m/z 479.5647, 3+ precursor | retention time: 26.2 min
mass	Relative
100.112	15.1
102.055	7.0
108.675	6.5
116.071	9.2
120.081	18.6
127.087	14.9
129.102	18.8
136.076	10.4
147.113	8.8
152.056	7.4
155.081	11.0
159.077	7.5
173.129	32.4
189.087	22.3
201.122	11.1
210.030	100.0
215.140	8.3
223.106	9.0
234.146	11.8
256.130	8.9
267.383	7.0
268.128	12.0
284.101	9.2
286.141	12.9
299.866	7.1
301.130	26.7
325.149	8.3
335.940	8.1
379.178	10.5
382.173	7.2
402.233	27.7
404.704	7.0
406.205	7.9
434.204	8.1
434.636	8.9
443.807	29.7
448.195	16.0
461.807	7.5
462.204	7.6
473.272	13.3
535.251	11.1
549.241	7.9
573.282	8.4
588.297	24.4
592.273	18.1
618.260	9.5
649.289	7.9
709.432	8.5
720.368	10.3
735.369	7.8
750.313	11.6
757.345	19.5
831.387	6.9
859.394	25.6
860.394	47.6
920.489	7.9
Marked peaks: y1 +K (147.113), y2 +S (234.146), y4 +PA (402.233), y5 +A (473.272), y6 +D (588.297), b2 +YH (301.130), b3 +F (448.195), b4 +T (549.241), b6 +SN (750.313), y1-H2O (129.102), y6-NH3^2+ (286.141), b5-H2O (618.260), b7-H2O (831.387), internal-PAS (256.130), F immonium (120.081), Y immonium (136.076)
ID: YHFTSNVDAPASK
Est. probability: 0.99
Formula: C64H93N17O21 | Theoretical neutral mass: 1435.6732 Da | Bond coverage: 9 of 12 | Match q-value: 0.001 | Source protein: Protein psiL (psiL, Q86HT1) | Taxon: Dictyostelium discoideum | Observed mass: 1435.672 Da

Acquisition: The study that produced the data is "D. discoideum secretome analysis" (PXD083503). Source species: Dictyostelium discoideum. Conditions of this sample: material: culture supernatant (secretome); treatment: starvation; time: 6 h; medium: phosphate buffer-sorbitol with 100 µM CaCl2. The digesting enzyme was trypsin. Data acquired on Q Exactive.